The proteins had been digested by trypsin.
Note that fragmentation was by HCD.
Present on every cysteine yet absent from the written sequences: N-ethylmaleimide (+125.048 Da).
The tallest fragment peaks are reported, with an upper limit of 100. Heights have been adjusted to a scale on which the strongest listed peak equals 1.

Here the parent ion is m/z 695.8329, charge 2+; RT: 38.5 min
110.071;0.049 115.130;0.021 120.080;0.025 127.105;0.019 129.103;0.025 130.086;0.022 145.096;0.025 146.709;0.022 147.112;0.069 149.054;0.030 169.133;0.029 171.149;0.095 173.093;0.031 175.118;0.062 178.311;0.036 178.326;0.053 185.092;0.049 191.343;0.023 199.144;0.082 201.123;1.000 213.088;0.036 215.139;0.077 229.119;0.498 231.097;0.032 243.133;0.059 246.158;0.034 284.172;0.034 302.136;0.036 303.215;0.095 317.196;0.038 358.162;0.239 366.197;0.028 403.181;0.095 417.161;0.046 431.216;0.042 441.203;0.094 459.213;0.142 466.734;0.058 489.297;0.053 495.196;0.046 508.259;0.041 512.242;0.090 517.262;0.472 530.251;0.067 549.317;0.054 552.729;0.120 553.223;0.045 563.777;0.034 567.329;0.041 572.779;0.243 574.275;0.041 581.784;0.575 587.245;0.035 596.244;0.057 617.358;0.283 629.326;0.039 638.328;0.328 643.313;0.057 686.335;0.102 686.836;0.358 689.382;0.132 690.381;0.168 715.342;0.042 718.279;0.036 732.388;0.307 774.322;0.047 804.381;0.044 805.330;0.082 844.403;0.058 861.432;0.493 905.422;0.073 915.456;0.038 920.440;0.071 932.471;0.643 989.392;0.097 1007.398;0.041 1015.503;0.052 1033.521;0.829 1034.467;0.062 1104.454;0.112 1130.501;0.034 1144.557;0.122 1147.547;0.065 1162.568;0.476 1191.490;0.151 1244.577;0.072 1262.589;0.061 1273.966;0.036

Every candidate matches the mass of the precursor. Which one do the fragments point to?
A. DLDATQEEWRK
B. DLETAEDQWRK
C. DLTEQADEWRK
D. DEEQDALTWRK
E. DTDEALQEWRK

B
b and y ion matches: 8 for A, 20 for B, 11 for C, 5 for D and 5 for E.

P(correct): 99%
Labelled peaks: {"201.123": "a2", "1033.521": "y8", "932.471": "y7", "581.784": "y9^2", "229.119": "b2", "861.432": "y6", "1162.568": "y9", "517.262": "y8^2", "686.836": "precursor-H2O^2", "638.328": "y10^2", "732.388": "y5", "617.358": "y4", "572.779": "y9-H2O^2", "358.162": "b3", "459.213": "b4", "1144.557": "y9-H2O", "303.215": "y2", "441.203": "b4-H2O", "512.242": "b5-H2O", "1244.577": "b10", "147.112": "y1", "530.251": "b5", "466.734": "y7^2", "844.403": "y6-NH3", "489.297": "y3", "1015.503": "y8-H2O", "774.322": "b7", "431.216": "y6^2", "508.259": "y8-H2O^2", "629.326": "y10-H2O^2", "915.456": "y7-NH3", "302.136": "internal ETA", "173.093": "internal TA", "129.103": "y1-H2O", "130.086": "y1-NH3"}